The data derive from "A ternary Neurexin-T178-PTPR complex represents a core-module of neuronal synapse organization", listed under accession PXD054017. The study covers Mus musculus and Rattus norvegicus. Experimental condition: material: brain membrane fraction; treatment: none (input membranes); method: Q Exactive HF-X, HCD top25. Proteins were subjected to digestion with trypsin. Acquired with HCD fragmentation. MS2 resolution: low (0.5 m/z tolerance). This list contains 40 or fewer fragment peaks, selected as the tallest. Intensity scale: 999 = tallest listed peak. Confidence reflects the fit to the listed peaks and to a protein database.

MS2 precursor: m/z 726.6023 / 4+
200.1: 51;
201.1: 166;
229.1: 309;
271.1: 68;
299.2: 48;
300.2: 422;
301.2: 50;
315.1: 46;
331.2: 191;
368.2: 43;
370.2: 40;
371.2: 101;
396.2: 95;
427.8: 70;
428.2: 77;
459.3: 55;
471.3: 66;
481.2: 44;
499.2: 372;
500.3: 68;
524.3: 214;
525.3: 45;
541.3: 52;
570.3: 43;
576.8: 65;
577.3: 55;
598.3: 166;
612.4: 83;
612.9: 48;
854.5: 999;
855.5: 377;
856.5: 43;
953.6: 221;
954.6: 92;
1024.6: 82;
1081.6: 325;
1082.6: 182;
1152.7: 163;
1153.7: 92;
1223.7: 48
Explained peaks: none
Putative peptide: no peptide assigned